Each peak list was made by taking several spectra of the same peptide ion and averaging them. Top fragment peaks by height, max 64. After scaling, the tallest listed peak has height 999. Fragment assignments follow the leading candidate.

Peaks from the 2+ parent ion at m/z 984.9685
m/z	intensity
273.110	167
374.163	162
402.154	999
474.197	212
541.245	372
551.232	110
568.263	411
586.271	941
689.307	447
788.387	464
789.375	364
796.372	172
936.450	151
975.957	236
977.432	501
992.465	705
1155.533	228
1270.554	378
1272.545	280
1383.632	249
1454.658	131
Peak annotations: {"y6": 689.307, "y7 +V": 788.387, "y9 +GF": 992.465, "y10 +Y": 1155.533, "y11 +D": 1270.554, "y12 +L": 1383.632, "y13 +A": 1454.658, "b3 +SNA": 273.110, "b4 +E": 402.154, "b6 +LA": 586.271, "b9 +LDY": 977.432, "b6-H2O": 568.263, "b8-H2O": 796.372, "a4": 374.163, "precursor-H2O(2+)": 975.957}
Best candidate: SNAELALDYGFVESNPSR
Match probability: 99%
Modified residues: none | Elemental formula: C85H129N23O31 | Calculated monoisotopic mass: 1967.9225 Da | Cleavages seen: 9 of 17 | Order taken from the database: S1-A3, G10-F11, E13-R18

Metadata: Sample origin: Zea mays. Fragmentation was carried out by CID.